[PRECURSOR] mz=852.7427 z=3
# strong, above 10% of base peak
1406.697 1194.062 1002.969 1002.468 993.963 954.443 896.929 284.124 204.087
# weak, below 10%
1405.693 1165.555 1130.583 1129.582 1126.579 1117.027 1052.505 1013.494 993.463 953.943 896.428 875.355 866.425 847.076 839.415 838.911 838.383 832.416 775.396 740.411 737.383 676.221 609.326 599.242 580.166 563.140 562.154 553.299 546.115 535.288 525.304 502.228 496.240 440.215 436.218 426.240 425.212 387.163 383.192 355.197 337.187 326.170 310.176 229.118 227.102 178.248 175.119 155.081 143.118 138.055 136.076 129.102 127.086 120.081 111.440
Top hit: GIGPEVPDDRDFEPSLGPVC[Carbamidomethyl]PFR
Est. probability: 90%
Chemical formula: C113H170N30O36S
Precursor mass error: -2.0 ppm
Intensity explained: 41%
Bonds covered: 9 of 22
Precursor neutral mass: 2555.206 Da
Residues the ladder does not order: G1-V6, R10-D11, F12-E13, P14-L16, P18-F22
Identified fragments: 120.081 Imm-F, 143.118 a2, 175.119 y1, 284.124 int(GPE), 326.170 int(PEV), 355.197 int(PSLG), 383.192 int(GPEV), 387.163 int(DDR), 436.218 b5-18, 525.304 a6, 535.288 b6-18, 553.299 b6, 599.242 int(PDDRD), 775.396 y6, 832.416 y7, 838.911 y14^2+, 839.415 y14^2+ isotope, 847.076 precursor-17^3+, 896.428 y15^2+, 953.943 y16^2+, 993.463 y17-18^2+, 993.963 y17-17^2+, 1002.468 y17^2+, 1129.582 y10, 1130.583 y10 isotope, 1405.693 y12

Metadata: Sampled organism(s): Homo sapiens. Sample details: material: intervertebral disc; extract: 4M guanidine hydrochloride extract, tryptic peptides; fraction: high pH reversed-phase fraction 2. The digest was prepared with trypsin. These are HCD spectra acquired on Orbitrap Fusion Lumos.